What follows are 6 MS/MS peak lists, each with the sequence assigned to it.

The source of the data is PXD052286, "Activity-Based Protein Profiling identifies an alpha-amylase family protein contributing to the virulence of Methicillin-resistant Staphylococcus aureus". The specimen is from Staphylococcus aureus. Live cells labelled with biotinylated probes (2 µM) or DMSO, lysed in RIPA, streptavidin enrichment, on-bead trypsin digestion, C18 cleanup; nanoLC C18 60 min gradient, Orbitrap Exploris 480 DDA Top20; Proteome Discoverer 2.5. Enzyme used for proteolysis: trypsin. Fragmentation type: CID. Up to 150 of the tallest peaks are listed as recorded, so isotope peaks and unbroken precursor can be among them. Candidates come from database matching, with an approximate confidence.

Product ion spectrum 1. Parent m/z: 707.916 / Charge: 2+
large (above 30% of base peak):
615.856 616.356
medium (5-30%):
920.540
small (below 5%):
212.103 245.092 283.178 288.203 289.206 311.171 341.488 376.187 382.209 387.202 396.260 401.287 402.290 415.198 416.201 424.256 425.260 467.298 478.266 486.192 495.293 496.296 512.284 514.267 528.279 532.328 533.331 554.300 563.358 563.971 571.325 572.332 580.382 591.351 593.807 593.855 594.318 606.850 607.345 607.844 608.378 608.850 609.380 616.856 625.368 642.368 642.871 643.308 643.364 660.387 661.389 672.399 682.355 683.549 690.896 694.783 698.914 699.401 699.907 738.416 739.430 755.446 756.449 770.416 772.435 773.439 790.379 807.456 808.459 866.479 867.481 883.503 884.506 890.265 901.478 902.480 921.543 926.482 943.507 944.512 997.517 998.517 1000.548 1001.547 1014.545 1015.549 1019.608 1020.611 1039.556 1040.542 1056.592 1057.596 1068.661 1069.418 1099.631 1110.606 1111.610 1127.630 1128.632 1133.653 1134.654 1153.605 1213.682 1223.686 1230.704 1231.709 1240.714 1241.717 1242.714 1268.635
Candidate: AIPNVLFQMLLR [99%]
Modifications: none
Protein: Pyruvate carboxylase (pycA, A0A0H3JRU9)
Matched peaks: 212.103 [int. PN], 288.203 [y2], 289.206 [y2 M+1], 311.171 [int. PNV], 401.287 [y3], 402.290 [y3 M+1], 424.256 [int. IPNV], 425.260 [int. IPNV M+1], 467.298 [a5], 478.266 [b5-NH3], 495.293 [b5], 496.296 [b5 M+1], 532.328 [y4], 533.331 [y4 M+1], 571.325 [int. PNVLF], 572.332 [int. PNVLF M+1], 580.382 [a6], 591.351 [b6-NH3], 607.345 [y10-NH3++], 607.844 [y10-NH3++ M+1], 608.378 [b6], 609.380 [b6 M+1], 615.856 [y10++], 616.356 [y10++ M+1], 616.856 [y10++ M+2], 660.387 [y5], 661.389 [y5 M+1], 672.399 [y11++], 698.914 [precursor-H2O++], 699.401 [precursor-NH3++], 699.907 [precursor-NH3++ M+1], 738.416 [b7-NH3], 755.446 [b7], 756.449 [b7 M+1], 807.456 [y6], 808.459 [y6 M+1], 866.479 [b8-NH3], 867.481 [b8-NH3 M+1], 883.503 [b8], 884.506 [b8 M+1], 920.540 [y7], 921.543 [y7 M+1], 997.517 [b9-NH3], 998.517 [b9-NH3 M+1], 1014.545 [b9], 1015.549 [b9 M+1], 1019.608 [y8], 1020.611 [y8 M+1], 1099.631 [a10], 1110.606 [b10-NH3], 1111.610 [b10-NH3 M+1], 1127.630 [b10], 1128.632 [b10 M+1], 1133.653 [y9], 1134.654 [y9 M+1], 1213.682 [y10-NH3], 1223.686 [b11-NH3], 1230.704 [y10], 1231.709 [y10 M+1], 1240.714 [b11], 1241.717 [b11 M+1], 1242.714 [b11 M+2]

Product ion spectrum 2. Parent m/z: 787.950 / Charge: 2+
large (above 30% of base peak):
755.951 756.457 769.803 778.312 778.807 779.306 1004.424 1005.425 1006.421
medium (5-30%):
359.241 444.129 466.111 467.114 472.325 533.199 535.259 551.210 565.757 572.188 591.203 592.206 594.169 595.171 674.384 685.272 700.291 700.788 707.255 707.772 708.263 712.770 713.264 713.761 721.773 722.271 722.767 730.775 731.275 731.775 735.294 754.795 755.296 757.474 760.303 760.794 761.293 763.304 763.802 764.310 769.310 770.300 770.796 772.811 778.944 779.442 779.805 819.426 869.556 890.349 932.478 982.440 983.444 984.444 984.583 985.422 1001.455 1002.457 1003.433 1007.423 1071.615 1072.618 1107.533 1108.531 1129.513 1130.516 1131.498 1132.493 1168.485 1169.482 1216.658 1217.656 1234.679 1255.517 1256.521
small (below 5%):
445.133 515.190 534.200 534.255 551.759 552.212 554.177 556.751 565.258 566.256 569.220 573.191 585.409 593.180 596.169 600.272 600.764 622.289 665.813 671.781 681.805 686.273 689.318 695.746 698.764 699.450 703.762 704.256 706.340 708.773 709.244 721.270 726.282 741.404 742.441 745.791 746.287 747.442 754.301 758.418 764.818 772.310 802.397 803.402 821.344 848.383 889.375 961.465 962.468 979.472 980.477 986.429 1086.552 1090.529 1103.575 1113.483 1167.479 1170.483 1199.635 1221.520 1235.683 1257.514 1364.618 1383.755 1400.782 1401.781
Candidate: LNLYSDIGNIIALR [90%]
Modifications: none
Protein: Lipid II isoglutaminyl synthase (glutamine-hydrolyzing) subunit GatD (gatD, A0A0H3JN63)
Matched peaks: 359.241 [y3], 472.325 [y4], 585.409 [y5], 674.384 [y12++], 689.318 [b6-NH3], 699.450 [y6], 706.340 [b6], 778.944 [precursor-H2O++], 779.442 [precursor-H2O++ M+1], 802.397 [b7-NH3], 803.402 [b7-NH3 M+1], 819.426 [b7], 869.556 [y8], 984.583 [y9], 1071.615 [y10], 1072.618 [y10 M+1], 1086.552 [b10-NH3], 1103.575 [b10], 1199.635 [b11-NH3], 1216.658 [b11], 1217.656 [b11 M+1], 1234.679 [y11], 1235.683 [y11 M+1], 1383.755 [b13-NH3], 1400.782 [b13], 1401.781 [b13 M+1]

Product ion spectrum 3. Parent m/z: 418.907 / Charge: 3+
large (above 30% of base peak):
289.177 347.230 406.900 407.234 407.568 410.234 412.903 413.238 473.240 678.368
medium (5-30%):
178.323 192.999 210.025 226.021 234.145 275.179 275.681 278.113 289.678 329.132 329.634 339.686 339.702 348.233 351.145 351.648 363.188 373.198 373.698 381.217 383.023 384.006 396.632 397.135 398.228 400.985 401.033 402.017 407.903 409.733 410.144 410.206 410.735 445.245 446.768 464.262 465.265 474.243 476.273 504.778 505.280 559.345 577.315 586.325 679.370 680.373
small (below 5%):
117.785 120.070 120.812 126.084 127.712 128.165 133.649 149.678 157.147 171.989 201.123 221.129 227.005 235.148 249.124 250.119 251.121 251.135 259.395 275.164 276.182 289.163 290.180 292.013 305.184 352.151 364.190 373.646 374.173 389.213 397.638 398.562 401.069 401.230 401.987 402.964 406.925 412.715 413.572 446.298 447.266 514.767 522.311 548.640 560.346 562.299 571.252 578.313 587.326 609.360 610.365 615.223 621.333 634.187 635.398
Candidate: VHNIITTLSEK [90%]
Modifications: none
Protein: Phosphoribosylformylglycinamidine synthase subunit PurS (purS, A0A8G2HZG4)
Matched peaks: 289.163 [y5++], 289.177 [b5++], 289.678 [b5++ M+1], 290.180 [b5++ M+2], 339.686 [y6++], 339.702 [b6++], 363.188 [y3], 364.190 [y3 M+1], 381.217 [b7-H2O++], 412.903 [precursor-H2O+++], 413.238 [precursor-H2O+++ M+1], 413.572 [precursor-H2O+++ M+2], 446.768 [b8++], 447.266 [b8++ M+1], 464.262 [b4], 465.265 [b4 M+1], 476.273 [y4], 577.315 [y5], 578.313 [y5 M+1], 678.368 [y6], 679.370 [y6 M+1], 680.373 [y6 M+2]

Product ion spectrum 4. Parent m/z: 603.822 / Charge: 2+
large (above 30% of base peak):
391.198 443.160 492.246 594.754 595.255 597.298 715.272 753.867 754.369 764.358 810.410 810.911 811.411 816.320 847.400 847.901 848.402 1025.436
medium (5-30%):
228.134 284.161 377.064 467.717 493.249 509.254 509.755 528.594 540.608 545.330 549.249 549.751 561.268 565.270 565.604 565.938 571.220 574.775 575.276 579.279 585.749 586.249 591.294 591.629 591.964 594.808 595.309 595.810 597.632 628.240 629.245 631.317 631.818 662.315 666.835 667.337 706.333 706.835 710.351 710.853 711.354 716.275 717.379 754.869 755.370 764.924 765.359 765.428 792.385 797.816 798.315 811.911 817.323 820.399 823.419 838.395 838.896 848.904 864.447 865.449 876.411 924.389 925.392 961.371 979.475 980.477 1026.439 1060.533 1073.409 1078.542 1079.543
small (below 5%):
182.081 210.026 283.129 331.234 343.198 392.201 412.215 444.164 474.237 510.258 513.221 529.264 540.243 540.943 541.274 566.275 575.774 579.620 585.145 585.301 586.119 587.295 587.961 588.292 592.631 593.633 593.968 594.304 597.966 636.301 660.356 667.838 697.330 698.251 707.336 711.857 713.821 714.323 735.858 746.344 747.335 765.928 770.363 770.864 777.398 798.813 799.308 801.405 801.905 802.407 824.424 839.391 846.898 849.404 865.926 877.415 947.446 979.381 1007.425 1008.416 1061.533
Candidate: KVDFGDVDALK [90%]
Modifications: none
Protein: Ornithine aminotransferase 2 (rocD2, P60297)
Matched peaks: 331.234 [y3], 343.198 [b3], 545.330 [y5], 595.309 [precursor-NH3++], 595.810 [precursor-NH3++ M+1], 660.356 [y6], 662.315 [b6], 717.379 [y7], 864.447 [y8], 865.449 [y8 M+1], 876.411 [b8], 877.415 [b8 M+1], 947.446 [b9], 979.475 [y9], 980.477 [y9 M+1], 1060.533 [b10], 1061.533 [b10 M+1], 1078.542 [y10], 1079.543 [y10 M+1]

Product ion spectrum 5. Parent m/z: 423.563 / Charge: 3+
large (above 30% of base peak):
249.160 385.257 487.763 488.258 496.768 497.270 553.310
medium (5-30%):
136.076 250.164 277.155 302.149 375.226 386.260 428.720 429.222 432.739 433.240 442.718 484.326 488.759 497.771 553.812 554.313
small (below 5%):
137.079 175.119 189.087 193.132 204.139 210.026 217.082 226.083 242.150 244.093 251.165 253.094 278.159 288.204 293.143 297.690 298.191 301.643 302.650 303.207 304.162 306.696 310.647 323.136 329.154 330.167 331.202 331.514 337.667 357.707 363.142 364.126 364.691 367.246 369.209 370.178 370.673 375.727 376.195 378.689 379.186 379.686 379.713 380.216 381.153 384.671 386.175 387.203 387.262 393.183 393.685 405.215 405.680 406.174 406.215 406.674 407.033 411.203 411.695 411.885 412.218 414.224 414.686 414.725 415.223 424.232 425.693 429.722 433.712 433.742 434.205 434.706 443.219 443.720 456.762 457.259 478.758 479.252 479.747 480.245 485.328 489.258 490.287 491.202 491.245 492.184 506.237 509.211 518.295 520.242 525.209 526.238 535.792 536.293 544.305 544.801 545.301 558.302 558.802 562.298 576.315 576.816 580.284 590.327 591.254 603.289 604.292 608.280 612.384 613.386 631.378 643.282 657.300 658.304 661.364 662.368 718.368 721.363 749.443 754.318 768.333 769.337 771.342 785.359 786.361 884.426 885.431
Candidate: YLQDHQVPIR [99%]
Modifications: none
Protein: Aconitate hydratase A (acnA, P63433)
Matched peaks: 136.076 [imm(Y)], 137.079 [imm(Y) M+1], 175.119 [y1], 193.132 [y3++], 242.150 [int. LQ], 244.093 [int. QD], 249.160 [a2], 250.164 [a2 M+1], 251.165 [a2 M+2], 253.094 [int. DH], 277.155 [b2], 278.159 [b2 M+1], 288.204 [y2], 306.696 [y5++], 329.154 [b5++], 331.514 [y8+++], 367.246 [y3-H2O], 369.209 [y9+++], 375.226 [y6++], 375.727 [y6++ M+1], 381.153 [int. QDH], 384.671 [b6-NH3++], 385.257 [y3], 386.260 [y3 M+1], 387.203 [b3-H2O], 387.262 [y3 M+2], 393.183 [b6++], 393.685 [b6++ M+1], 405.215 [b3], 406.215 [b3 M+1], 432.739 [y7++], 433.240 [y7++ M+1], 433.712 [b7-H2O++], 433.742 [y7++ M+2], 434.205 [b7-NH3++], 434.706 [b7-NH3++ M+1], 442.718 [b7++], 443.219 [b7++ M+1], 443.720 [b7++ M+2], 484.326 [y4], 485.328 [y4 M+1], 487.763 [y8-H2O++], 488.258 [y8-NH3++], 488.759 [y8-NH3++ M+1], 489.258 [y8-NH3++ M+2], 491.245 [b8++], 496.768 [y8++], 497.270 [y8++ M+1], 497.771 [y8++ M+2], 509.211 [int. QDHQ], 520.242 [b4], 544.305 [y9-H2O++], 544.801 [y9-NH3++], 545.301 [y9-NH3++ M+1], 553.310 [y9++], 553.812 [y9++ M+1], 554.313 [y9++ M+2], 612.384 [y5], 613.386 [y5 M+1], 657.300 [b5], 658.304 [b5 M+1], 749.443 [y6], 768.333 [b6-NH3], 769.337 [b6-NH3 M+1], 785.359 [b6], 786.361 [b6 M+1], 884.426 [b7], 885.431 [b7 M+1]

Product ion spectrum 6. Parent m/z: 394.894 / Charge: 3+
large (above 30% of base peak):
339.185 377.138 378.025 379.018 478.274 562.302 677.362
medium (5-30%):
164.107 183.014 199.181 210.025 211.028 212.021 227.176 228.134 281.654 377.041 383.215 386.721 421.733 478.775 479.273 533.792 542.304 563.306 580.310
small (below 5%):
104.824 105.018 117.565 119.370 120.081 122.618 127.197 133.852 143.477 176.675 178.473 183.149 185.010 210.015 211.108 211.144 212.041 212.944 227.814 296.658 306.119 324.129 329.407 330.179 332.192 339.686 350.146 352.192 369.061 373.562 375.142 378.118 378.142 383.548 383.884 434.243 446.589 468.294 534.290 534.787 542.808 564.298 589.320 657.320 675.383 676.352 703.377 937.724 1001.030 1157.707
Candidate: VQIM(ox)GGIAIHK [90%]
Modifications: oxidation on M4
Protein: Protein translocase subunit SecA 1 (secA1, Q99VM2)
Matched peaks: 211.108 [b2-NH3], 228.134 [b2], 373.562 [precursor-CH4SO+++], 421.733 [y8++], 468.294 [y4], 478.274 [y9++], 478.775 [y9++ M+1], 479.273 [y9++ M+2], 533.792 [y10-NH3++], 534.290 [y10-NH3++ M+1], 534.787 [y10-NH3++ M+2], 542.304 [y10++], 542.808 [y10++ M+1]